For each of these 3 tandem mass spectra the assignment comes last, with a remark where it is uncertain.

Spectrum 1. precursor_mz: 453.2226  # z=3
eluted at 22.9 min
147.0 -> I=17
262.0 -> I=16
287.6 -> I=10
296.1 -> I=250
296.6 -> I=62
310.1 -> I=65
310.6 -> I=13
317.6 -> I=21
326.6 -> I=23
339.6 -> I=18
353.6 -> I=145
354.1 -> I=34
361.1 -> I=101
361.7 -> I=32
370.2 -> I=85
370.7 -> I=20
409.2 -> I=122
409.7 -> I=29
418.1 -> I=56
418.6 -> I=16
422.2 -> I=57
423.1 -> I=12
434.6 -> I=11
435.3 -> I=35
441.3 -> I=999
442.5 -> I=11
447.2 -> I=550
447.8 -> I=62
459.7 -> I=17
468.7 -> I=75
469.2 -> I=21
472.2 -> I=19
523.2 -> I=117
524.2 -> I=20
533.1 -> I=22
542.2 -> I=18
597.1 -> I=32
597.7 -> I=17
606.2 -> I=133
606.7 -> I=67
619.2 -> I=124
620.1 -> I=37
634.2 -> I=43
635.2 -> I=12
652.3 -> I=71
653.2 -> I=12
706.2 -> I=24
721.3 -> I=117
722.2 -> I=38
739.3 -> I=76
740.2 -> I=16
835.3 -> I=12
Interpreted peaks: 619.2: y5 | 706.2: y6 +S | 353.6: y6^2 | 418.1: y7^2 +E | 523.2: b6 | 652.3: b7 +E | 326.6: b7^2 | 739.3: b8 +S | 370.2: b8^2 | 606.2: b12^2 | 409.2: y7-H2O^2 | 634.2: b7-H2O | 317.6: b7-H2O^2 | 721.3: b8-H2O | 361.1: b8-H2O^2 | 524.2: b6 iso1 | 620.1: y5 iso1 | 635.2: b7-H2O iso1 | 653.2: b7 iso1 | 722.2: b8-H2O iso1 | 740.2: b8 iso1
Candidate sequences:
#1 GHGTLGESPMPFK, 0.99
Protein match: Isoform 3 of Transmembrane channel-like protein 2 (TMC2, Q8TDI7-4)
Order taken from the database: G1-G6, P9-F12

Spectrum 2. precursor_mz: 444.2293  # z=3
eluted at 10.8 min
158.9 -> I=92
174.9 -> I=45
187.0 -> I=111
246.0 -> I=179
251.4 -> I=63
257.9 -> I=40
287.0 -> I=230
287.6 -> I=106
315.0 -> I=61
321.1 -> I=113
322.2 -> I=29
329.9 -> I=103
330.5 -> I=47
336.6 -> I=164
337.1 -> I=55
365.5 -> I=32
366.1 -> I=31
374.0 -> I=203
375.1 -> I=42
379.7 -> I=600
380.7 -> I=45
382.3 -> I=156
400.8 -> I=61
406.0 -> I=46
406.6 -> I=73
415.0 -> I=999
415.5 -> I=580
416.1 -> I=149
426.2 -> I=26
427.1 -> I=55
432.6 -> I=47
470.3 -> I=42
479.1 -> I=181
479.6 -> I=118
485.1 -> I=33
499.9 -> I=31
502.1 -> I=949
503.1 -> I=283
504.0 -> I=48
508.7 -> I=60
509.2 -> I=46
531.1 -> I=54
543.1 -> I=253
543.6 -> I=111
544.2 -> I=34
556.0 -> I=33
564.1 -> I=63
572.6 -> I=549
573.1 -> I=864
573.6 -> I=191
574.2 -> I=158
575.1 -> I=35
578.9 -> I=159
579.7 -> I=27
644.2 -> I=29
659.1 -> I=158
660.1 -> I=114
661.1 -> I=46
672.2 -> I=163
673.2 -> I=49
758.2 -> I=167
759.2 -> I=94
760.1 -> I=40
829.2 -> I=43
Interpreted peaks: 246.0: y2 +VK | 158.9: y3^2 +A | 374.0: y4 +G | 503.1: y5 +E | 287.6: y6^2 +A | 336.6: y7^2 +P | 330.5: b6^2 | 415.0: b8^2 +PA | 479.1: b9^2 +E | 543.6: b11^2 +GA | 485.1: y5-H2O | 375.1: y4 iso1 | 504.0: y5 iso1
Candidate sequences:
#1 (+42.01)-MQSATVPAEGAVK, 0.55

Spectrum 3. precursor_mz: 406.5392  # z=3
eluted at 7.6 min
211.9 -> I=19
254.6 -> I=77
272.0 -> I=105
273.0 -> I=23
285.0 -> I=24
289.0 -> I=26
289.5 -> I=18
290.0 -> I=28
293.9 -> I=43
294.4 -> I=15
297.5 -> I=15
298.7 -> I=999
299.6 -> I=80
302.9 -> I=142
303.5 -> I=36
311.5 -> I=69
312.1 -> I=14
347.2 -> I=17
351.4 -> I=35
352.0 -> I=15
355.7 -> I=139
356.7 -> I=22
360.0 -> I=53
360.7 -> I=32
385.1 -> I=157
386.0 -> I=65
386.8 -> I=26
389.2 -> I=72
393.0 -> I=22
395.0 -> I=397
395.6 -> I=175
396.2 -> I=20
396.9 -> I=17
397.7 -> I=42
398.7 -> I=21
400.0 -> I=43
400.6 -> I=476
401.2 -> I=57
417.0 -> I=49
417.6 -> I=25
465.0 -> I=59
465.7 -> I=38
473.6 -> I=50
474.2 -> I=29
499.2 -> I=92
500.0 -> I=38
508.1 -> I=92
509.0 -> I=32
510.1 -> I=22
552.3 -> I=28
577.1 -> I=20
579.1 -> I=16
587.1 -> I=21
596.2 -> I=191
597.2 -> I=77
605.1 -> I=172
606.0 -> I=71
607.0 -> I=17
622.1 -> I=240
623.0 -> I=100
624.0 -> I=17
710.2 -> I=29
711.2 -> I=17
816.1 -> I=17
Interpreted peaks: 272.0: y2 +PR | 499.2: y4 +VQ | 596.2: y5 +P | 298.7: y5^2 | 622.1: b6 | 311.5: b6^2 | 360.0: b7^2 +P | 473.6: b9^2 +VQ | 605.1: b6-NH3 | 500.0: y4 iso1 | 597.2: y5 iso1 | 606.0: b6-NH3 iso1 | 623.0: b6 iso1
Candidate sequences:
#1 GYAQMAPVQPR, 0.30

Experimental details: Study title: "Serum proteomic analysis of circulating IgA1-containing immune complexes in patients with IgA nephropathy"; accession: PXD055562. organism=Homo sapiens. The digesting enzyme was trypsin. The spectra were recorded on LTQ Orbitrap Velos. Fragment m/z values are accurate only to about 0.5.